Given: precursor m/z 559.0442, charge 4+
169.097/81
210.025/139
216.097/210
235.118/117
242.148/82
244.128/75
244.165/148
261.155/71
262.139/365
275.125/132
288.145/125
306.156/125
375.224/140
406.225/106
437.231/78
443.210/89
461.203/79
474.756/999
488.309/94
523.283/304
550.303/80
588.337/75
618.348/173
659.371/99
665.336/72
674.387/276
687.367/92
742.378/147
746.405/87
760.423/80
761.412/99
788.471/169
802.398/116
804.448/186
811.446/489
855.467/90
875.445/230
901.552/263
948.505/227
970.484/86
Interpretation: AKELETSTEKENITAIVDNK
Confidence: 0.90
Mods: none
Chemical formula: C94H161N25O37
Bonds covered: 5 of 19
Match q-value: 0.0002
Order not shown by the fragments: A1-T8, E9-I13, I16-D18, N19-K20
Matched peaks:
659.371 → y6
687.367 → y12(2+)
760.423 → y7
244.128 → y2-NH3
588.337 → y5
261.155 → y2

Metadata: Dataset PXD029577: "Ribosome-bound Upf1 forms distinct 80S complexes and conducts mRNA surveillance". Sample: Saccharomyces cerevisiae. Experimental condition: method: Orbitrap Fusion Lumos, C-terminal FLAG tag dataset. Proteins were proteolysed with trypsin.